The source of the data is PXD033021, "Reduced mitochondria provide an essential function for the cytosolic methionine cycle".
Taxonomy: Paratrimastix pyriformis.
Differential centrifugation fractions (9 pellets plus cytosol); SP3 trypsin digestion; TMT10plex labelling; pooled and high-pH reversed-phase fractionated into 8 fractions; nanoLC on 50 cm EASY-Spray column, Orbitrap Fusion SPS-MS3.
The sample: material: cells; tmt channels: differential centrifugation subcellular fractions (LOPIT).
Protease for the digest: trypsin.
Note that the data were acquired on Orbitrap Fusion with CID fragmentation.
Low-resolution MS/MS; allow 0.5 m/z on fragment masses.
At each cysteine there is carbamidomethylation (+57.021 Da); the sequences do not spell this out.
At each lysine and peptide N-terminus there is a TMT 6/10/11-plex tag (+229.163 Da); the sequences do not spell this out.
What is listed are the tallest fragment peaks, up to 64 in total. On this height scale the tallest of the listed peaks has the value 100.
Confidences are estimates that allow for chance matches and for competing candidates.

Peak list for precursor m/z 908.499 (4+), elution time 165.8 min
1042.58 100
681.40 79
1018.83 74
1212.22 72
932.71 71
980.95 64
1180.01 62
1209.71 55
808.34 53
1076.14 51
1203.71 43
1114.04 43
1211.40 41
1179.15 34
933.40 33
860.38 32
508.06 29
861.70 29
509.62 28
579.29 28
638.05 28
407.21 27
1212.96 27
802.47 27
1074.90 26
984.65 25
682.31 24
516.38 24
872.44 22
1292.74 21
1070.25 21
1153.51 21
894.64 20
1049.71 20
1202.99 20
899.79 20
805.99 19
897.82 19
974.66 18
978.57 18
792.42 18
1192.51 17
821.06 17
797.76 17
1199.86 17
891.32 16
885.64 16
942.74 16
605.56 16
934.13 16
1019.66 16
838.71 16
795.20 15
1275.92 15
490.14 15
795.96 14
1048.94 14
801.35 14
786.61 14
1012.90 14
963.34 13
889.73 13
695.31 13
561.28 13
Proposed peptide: GAPIIPLSACPGATATRPPEGLPLLMGALATMTR
Posterior probability: 90%
Mods: only the fixed ones
Chemical formula: C157[13C]4H273N42[15N]O45S3
Intensity explained: 33%
Bond coverage: 9 of 33
Taxon: Paratrimastix pyriformis
Residues the ladder does not order: G1-I5, P6-S8, P11-R17, P19-L22, P23-L29, A30-T31, M32-R34
Peak identities:
681.40,b5
932.71,b17(2+)
980.95,b18(2+)
1209.71,b10
808.34,y24(3+)
1211.40,y24(2+)
1179.15,b22(2+)
861.70,y25(3+)
579.29,y5
638.05,y12(2+)
407.21,y3
802.47,y8-H2O
682.31,b5+i
1049.71,b9
978.57,b8
561.28,y5-H2O